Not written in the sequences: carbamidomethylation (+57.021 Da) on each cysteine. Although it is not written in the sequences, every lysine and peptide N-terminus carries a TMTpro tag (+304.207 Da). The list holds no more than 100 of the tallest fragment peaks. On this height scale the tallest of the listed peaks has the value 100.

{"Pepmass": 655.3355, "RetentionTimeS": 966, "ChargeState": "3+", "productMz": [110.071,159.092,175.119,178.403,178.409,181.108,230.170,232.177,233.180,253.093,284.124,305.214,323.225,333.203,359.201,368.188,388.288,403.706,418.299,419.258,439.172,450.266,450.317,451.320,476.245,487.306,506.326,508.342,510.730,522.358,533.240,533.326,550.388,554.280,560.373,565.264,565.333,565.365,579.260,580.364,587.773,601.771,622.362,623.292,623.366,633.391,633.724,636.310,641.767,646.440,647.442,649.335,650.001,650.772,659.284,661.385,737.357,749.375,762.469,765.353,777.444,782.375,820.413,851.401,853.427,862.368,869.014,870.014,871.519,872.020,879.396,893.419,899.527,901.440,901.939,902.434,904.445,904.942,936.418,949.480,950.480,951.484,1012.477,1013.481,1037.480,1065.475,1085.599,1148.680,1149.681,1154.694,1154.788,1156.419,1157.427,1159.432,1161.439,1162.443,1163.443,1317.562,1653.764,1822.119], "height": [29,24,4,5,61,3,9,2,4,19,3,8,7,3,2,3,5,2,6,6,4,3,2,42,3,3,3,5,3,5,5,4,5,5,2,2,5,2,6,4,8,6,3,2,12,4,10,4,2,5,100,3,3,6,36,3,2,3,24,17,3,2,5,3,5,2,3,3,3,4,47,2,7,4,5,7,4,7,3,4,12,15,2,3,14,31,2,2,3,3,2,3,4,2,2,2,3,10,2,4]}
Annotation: 110.071 (imm(H)), 159.092 (imm(W)), 253.093 (int(HD)), 305.214 (cleaved tag), 419.258 (b(1)), 439.172 (int(WHD)), 450.266 (y(5)^2+), 451.320 (y(1)), 550.388 (y(2)), 601.771 (b(7)^2+), 636.310 (b(3)), 647.442 (y(3)), 649.335 (p-18^3+), 650.772 (b(8)-17^2+), 659.284 (b(8)^2+), 737.357 (a(4)), 762.469 (y(4)), 765.353 (b(4)), 851.401 (a(5)), 862.368 (b(5)-17), 879.396 (b(5)), 899.527 (y(5)), 1037.480 (a(6)), 1065.475 (b(6)), 1085.599 (y(6)), 1317.562 (b(8))
Rank 1: NCGENWHDPVK, probability 99%
PTMs: only the fixed ones
Elemental formula: C73[13C]14H132N20[15N]4O25S
Theoretical neutral mass: 1962.9867 Da
Precursor error: -1.0 ppm
Share of listed intensity explained: 55%
Bond coverage: 9 of 10
Protein: E3 ubiquitin-protein ligase ARIH1 (ARIH1, Q9Y4X5)
Residues: 306-316
Protein's organism: Homo sapiens
Observed mass: 1962.985 Da
Cleavage: one end was not made by the enzyme
Order taken from the database: C2-G3

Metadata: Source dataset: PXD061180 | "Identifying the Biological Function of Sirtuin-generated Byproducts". organism=Homo sapiens. Experimental condition: strain: HCT116; material: cell lysate; extract: soluble fraction after 48-58 °C heat gradient; multiplexed treatments: water control, O-acetyl-ADP-ribose, ADP-ribose, nicotinamide, NAD, AMP (1 mM each). The digest was prepared with trypsin. Acquisition details: instrument Orbitrap Fusion Lumos, fragmentation HCD.